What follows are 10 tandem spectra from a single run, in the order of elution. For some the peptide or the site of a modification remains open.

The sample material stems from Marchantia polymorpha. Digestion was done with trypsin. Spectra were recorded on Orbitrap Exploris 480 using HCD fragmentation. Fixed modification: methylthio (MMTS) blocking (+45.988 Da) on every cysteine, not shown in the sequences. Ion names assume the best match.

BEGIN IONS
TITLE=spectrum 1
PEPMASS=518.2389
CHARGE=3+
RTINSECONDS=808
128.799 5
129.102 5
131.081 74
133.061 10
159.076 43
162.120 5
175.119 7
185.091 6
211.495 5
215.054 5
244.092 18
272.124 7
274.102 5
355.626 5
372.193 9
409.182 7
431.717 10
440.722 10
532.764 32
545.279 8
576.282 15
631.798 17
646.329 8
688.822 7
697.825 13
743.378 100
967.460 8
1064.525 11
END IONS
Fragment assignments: 175.119 y(1) +R | 545.279 y(5) | 646.329 y(6) +T | 743.378 y(7) +P | 372.193 y(7)^2 | 440.722 y(8)^2 +H | 967.460 y(9) +S | 1064.525 y(10) +P | 532.764 y(10)^2 | 576.282 y(11)^2 +S | 697.825 y(13)^2 +DQ | 159.076 b(2) +SA | 274.102 b(3) +D | 431.717 y(8)-H2O^2 | 631.798 y(12)-NH3^2 | 688.822 y(13)-H2O^2 | 131.081 a(2) | 185.091 SP internal | 244.092 DQ internal | 272.124 SPS internal | 409.182 SPSH internal
Peptide: SADQSPSHPTGNQAR
Assignment confidence: almost certain, 99%
Elemental formula: C61H97N23O25; Explained intensity: 91%; Bond coverage: 10 of 14

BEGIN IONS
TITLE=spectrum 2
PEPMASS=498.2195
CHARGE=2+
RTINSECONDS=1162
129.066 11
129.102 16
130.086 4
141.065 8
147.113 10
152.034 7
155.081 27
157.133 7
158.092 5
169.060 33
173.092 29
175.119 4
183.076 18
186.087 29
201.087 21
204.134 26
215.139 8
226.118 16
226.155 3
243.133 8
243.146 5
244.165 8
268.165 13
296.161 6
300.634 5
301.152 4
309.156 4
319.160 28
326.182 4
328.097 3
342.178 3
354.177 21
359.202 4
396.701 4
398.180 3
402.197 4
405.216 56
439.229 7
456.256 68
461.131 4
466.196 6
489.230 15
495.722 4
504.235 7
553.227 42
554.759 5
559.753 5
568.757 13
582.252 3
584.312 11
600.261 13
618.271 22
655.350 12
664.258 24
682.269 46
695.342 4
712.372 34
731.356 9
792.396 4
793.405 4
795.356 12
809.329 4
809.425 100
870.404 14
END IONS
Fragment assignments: 147.113 y(1) +K | 204.134 y(2) +G | 319.160 y(3) +N[+0.9840] | 466.196 y(4) +M[+15.9949] | 553.227 y(5) +S | 682.269 y(6) +E | 795.356 y(7) +I | 398.180 y(7)^2 | 201.087 b(2) +EA | 129.102 y(1)-H2O | 130.086 y(1)-NH3 | 301.152 y(3)-H2O | 402.197 y(4)-CH4SO | 489.230 y(5)-CH4SO | 618.271 y(6)-CH4SO | 664.258 y(6)-H2O | 731.356 y(7)-CH4SO | 183.076 b(2)-H2O | 296.161 b(3)-H2O | 173.092 a(2)
Peptide: EAIESM[+15.9949]N[+0.9840]GK
Assignment confidence: almost certain, 99%
Elemental formula: C39H66N10O18S; Explained intensity: 36%; Bond coverage: 7 of 8

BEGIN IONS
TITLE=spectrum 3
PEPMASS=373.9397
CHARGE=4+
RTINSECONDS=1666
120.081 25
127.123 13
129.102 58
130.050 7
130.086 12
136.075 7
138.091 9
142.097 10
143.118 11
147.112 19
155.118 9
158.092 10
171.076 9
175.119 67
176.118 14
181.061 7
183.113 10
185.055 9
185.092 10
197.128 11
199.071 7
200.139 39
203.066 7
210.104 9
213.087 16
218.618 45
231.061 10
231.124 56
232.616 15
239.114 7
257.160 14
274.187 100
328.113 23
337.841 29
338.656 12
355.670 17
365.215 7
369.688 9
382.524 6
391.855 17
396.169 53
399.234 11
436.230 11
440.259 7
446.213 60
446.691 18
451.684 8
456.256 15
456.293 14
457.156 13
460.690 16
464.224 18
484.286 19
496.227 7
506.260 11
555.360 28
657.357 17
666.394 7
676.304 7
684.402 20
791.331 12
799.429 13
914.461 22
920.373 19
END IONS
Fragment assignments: 175.119 y(1) +R | 274.187 y(2) +V | 456.293 y(4) +T[-18.0106]V | 555.360 y(5) +V | 684.402 y(6) +E | 799.429 y(7) +D | 914.461 y(8) +D | 506.260 y(9)^2 +P | 158.092 y(1)-NH3 | 257.160 y(2)-NH3 | 666.394 y(6)-H2O | 199.071 b(2)-H2O | 464.224 b(4)-H2O | 232.616 b(4)-H2O^2 | 676.304 b(6)-H2O | 338.656 b(6)-H2O^2 | 791.331 b(7)-H2O | 396.169 b(7)-H2O^2 | 920.373 b(8)-H2O | 460.690 b(8)-H2O^2 | 328.113 PDD internal | 457.156 PDDE internal
Peptide: ESKHPDDEVT[-18.0106]VVR
Assignment confidence: more likely than not, 65%
Lower-ranked matches: ES[-18.0106]KHPDDEVTVVR [less likely, 10%]; E[-18.0106]SKHPDDEVTVVR [less likely, 5%]
Positional isomers that this scan does not fully resolve.

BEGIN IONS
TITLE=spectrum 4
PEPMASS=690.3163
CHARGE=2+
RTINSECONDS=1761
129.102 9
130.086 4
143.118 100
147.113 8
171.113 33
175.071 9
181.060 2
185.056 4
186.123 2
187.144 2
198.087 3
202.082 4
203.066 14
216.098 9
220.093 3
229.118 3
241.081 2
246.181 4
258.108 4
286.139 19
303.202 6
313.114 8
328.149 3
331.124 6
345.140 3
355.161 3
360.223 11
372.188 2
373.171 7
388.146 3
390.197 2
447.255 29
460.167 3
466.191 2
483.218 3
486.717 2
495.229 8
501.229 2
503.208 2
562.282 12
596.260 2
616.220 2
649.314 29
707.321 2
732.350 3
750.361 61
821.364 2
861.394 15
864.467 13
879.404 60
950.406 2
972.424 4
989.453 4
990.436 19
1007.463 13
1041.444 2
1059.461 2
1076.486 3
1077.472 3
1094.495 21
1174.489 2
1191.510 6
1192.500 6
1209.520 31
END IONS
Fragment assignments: 147.113 y(1) +K | 246.181 y(2) +V | 303.202 y(3) +G | 360.223 y(4) +G | 447.255 y(5) +S | 562.282 y(6) +D | 649.314 y(7) +S | 750.361 y(8) +T | 879.404 y(9) +E | 1007.463 y(10) +Q | 1094.495 y(11) +S | 1209.520 y(12) +D | 171.113 b(2) +GI | 286.139 b(3) +D | 373.171 b(4) +S | 501.229 b(5) +Q | 129.102 y(1)-H2O | 130.086 y(1)-NH3 | 732.350 y(8)-H2O | 861.394 y(9)-H2O | 989.453 y(10)-H2O | 990.436 y(10)-NH3 | 495.229 y(10)-H2O^2 | 1076.486 y(11)-H2O | 1077.472 y(11)-NH3 | 1191.510 y(12)-H2O | 1192.500 y(12)-NH3 | 596.260 y(12)-H2O^2 | 355.161 b(4)-H2O | 483.218 b(5)-H2O | 143.118 a(2) | 175.071 DS-CO internal | 185.056 DS-H2O internal | 198.087 SQ-H2O internal | 202.082 SGG internal | 203.066 DS internal | 216.098 SQ internal | 229.118 ID internal | 258.108 QE internal | 313.114 DSQ-H2O internal | 331.124 DSQ internal | 345.140 SQE internal | 460.167 DSQE internal
Peptide: GIDSQETSDSGGVK
Assignment confidence: almost certain, 99%
Elemental formula: C54H90N16O26; Explained intensity: 91%; Bond coverage: 12 of 13

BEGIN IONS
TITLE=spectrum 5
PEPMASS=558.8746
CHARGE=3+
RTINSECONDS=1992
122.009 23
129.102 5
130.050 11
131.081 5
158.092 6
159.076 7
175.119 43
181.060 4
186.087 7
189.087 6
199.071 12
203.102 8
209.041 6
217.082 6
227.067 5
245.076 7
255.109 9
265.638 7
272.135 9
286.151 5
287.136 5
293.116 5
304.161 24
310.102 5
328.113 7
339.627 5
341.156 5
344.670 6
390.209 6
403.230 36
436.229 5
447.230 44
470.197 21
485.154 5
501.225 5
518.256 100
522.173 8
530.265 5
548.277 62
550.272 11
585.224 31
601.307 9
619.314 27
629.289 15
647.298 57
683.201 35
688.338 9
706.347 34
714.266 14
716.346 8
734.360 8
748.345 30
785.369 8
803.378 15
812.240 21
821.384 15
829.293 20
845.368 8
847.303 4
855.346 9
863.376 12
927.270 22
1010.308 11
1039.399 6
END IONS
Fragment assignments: 175.119 y(1) +R | 304.161 y(2) +E | 403.230 y(3) +V | 518.256 y(4) +D | 647.298 y(5) +E | 748.345 y(6) +T | 863.376 y(7) +D | 272.135 b(2) +DR | 683.201 b(5) +S[+79.9663]ED | 812.240 b(6) +E | 927.270 b(7) +D | 158.092 y(1)-NH3 | 286.151 y(2)-H2O | 287.136 y(2)-NH3 | 501.225 y(4)-NH3 | 629.289 y(5)-H2O | 845.368 y(7)-H2O | 255.109 b(2)-NH3 | 341.156 b(3)-H3PO4 | 470.197 b(4)-H3PO4 | 585.224 b(5)-H3PO4 | 293.116 b(5)-H3PO4^2 | 714.266 b(6)-H3PO4 | 829.293 b(7)-H3PO4 | 1010.308 b(8)-H2O | 189.087 DT-CO internal | 199.071 DT-H2O internal | 217.082 DT internal | 227.067 ED-H2O internal | 245.076 ED internal
Peptide: DRS[+79.9663]EDEDTEDVER
Assignment confidence: almost certain, 99%
Elemental formula: C60H96N19O35P; Explained intensity: 59%; Bond coverage: 9 of 12

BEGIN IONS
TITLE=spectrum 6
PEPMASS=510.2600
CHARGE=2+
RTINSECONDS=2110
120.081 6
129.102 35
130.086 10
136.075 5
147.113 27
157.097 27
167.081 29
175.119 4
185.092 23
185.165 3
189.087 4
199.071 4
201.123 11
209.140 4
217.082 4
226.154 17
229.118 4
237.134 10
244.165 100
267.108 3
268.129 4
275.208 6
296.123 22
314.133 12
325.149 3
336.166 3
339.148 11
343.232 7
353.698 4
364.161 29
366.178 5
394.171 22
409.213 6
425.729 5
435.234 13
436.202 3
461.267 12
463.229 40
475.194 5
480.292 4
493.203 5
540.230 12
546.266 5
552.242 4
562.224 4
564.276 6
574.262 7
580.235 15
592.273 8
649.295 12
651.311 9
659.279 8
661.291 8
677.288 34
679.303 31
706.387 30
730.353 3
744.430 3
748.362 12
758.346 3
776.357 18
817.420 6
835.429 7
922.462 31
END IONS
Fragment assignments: 147.113 y(1) +K | 244.165 y(2) +P | 343.232 y(3) +V | 480.292 y(4) +H | 706.387 y(6) +PE | 353.698 y(6)^2 | 835.429 y(7) +E | 922.462 y(8) +S | 185.092 b(2) +PS | 314.133 b(3) +E | 540.230 b(5) +PE | 677.288 b(6) +H | 339.148 b(6)^2 | 776.357 b(7) +V | 129.102 y(1)-H2O | 130.086 y(1)-NH3 | 226.154 y(2)-H2O | 817.420 y(7)-H2O | 409.213 y(7)-H2O^2 | 167.081 b(2)-H2O | 296.123 b(3)-H2O | 659.279 b(6)-H2O | 758.346 b(7)-H2O | 157.097 a(2) | 649.295 a(6) | 748.362 a(7) | 189.087 SE-CO internal | 199.071 SE-H2O internal | 209.140 HV-CO internal | 217.082 SE internal | 237.134 HV internal | 267.108 EH internal | 364.161 PEH internal | 366.178 EHV internal | 463.229 PEHV internal | 493.203 EPEH internal
Peptide: PSEPEHVPK
Assignment confidence: almost certain, 99%
Elemental formula: C45H70N12O15; Explained intensity: 74%; Bond coverage: 7 of 8

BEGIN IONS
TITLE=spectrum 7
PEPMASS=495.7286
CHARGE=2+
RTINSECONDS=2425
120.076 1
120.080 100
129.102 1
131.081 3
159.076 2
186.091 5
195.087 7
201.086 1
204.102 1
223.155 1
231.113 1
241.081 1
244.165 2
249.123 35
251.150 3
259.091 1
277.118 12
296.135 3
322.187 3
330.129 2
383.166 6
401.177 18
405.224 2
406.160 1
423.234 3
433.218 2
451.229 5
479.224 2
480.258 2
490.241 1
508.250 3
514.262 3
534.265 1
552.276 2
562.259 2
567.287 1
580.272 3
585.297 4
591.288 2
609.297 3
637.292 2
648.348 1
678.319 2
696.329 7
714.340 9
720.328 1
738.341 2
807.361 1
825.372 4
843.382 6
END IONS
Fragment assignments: 401.177 y(4) | 514.262 y(5) +L | 585.297 y(6) +A | 714.340 y(7) +E | 843.382 y(8) +E | 277.118 b(2) +FE | 406.160 b(3) +E | 383.166 y(4)-H2O | 567.287 y(6)-H2O | 696.329 y(7)-H2O | 825.372 y(8)-H2O | 249.123 a(2) | 131.081 GT-CO internal | 159.076 GT internal | 195.087 HG internal | 201.086 EA internal | 223.155 LH-CO internal | 241.081 EE-H2O internal | 251.150 LH internal | 259.091 EE internal | 296.135 HGT internal | 322.187 ALH internal | 330.129 EEA internal | 451.229 EALH internal | 120.080 Imm-F
Peptide: FEEALHGTS
Assignment confidence: almost certain, 99%
Elemental formula: C43H63N11O16; Explained intensity: 82%; Bond coverage: 5 of 8

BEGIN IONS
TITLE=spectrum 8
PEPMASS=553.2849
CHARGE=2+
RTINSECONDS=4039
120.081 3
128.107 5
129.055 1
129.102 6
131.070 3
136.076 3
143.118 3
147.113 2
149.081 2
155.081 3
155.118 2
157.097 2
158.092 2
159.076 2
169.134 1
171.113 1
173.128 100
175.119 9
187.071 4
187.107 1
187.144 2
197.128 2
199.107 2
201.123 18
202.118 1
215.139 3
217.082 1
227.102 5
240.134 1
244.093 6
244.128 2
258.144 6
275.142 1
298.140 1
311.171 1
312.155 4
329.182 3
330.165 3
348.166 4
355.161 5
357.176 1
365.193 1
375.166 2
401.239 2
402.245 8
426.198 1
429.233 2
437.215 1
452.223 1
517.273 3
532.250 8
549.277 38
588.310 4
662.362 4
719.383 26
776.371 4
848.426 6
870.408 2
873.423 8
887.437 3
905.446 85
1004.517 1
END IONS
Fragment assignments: 175.119 y(1) +R | 365.193 y(2) +W[+3.9949] | 452.223 y(3) +S | 549.277 y(4) +P | 662.362 y(5) +L | 719.383 y(6) +G | 848.426 y(7) +E | 905.446 y(8) +G | 1004.517 y(9) +V | 201.123 b(2) +TV | 258.144 b(3) +G | 158.092 y(1)-NH3 | 348.166 y(2)-NH3 | 532.250 y(4)-NH3 | 887.437 y(8)-H2O | 240.134 b(3)-H2O | 426.198 b(5)-H2O | 173.128 a(2) | 129.102 VG-CO internal | 143.118 GL-CO internal | 157.097 VG internal | 159.076 GE-CO internal | 171.113 GL internal | 187.071 GE internal | 244.093 GEG internal | 357.176 GEGL internal | 375.166 PSW[+3.9949] internal
Peptide: TVGEGLPSW[+3.9949]R
Assignment confidence: highly likely, 90%
Elemental formula: C48H76N14O16; Explained intensity: 78%; Bond coverage: 9 of 9

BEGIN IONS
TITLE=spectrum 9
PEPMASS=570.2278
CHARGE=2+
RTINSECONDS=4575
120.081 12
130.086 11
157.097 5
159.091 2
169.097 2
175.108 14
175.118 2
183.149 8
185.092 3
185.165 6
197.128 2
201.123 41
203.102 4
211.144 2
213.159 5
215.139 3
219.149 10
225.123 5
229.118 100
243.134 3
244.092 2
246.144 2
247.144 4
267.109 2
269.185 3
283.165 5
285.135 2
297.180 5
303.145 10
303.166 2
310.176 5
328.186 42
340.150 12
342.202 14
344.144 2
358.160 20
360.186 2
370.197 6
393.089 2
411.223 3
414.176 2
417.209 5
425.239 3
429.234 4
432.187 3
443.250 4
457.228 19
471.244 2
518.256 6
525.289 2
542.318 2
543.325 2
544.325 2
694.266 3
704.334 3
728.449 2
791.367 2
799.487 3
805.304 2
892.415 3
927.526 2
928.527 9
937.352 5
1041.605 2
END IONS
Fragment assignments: 303.145 y(2) +HF | 432.187 y(3) +E | 694.266 y(5) +CL | 937.352 y(7) +DQ | 203.102 b(2) +TT | 285.135 y(2)-H2O | 414.176 y(3)-H2O | 805.304 y(6)-NH3 | 185.092 b(2)-H2O | 175.108 a(2) | 120.081 Imm-F
Peptide: TTDQCLEHF
Assignment confidence: more likely than not, 70%

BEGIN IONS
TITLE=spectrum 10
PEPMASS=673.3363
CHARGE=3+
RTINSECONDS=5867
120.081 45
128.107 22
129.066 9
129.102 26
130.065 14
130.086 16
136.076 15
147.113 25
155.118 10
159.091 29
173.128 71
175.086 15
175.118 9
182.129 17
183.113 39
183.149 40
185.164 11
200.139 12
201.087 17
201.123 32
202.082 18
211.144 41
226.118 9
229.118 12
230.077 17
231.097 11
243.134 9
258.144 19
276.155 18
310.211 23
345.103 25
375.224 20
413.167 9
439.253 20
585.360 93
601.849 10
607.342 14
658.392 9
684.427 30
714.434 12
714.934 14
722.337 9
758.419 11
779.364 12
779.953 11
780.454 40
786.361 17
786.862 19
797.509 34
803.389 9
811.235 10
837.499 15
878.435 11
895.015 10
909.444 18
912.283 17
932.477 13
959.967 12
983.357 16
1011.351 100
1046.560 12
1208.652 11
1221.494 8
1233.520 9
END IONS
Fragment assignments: 147.113 y(1) +K | 276.155 y(2) +E | 375.224 y(3) +V | 585.360 y(5) +PL | 684.427 y(6) +V | 797.509 y(7) +L | 909.444 y(16)^2 | 959.967 y(17)^2 +T | 201.123 b(2) +VT | 1011.351 b(9) | 1221.494 b(11) +PL | 129.102 y(1)-H2O | 130.086 y(1)-NH3 | 258.144 y(2)-H2O | 183.113 b(2)-H2O | 173.128 a(2) | 983.357 a(9) | 183.149 PL-CO internal | 211.144 PL internal | 229.118 VE internal | 231.097 TE internal | 310.211 LVP internal | 439.253 PLVE internal
Peptide: VTEEDEDGNPLLVPLVEK plus a sodium ion in place of a proton (+21.982 Da), site not determined
Assignment confidence: highly likely, 90%